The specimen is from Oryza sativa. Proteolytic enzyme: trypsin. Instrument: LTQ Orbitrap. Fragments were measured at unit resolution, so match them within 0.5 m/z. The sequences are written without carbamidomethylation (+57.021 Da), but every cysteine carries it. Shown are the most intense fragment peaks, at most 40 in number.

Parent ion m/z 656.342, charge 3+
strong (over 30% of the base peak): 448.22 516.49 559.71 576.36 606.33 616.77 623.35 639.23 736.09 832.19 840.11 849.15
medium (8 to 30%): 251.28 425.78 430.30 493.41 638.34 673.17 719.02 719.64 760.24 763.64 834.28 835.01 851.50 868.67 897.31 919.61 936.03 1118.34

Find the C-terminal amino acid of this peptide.
R, that is, arginine.

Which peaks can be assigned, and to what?
616.77 -> y9++; 840.11 -> b14++; 559.71 -> y8++; 576.36 -> y4; 623.35 -> b6; 606.33 -> b6-NH3; 516.49 -> y7++; 448.22 -> y3; 851.50 -> y6-NH3; 834.28 -> y13++; 430.30 -> y3-H2O; 760.24 -> b13++; 868.67 -> y6; 1118.34 -> y8; 897.31 -> b15++; 673.17 -> y10++

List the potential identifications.
1) ANNPLLLISYYEQCLR | 0.99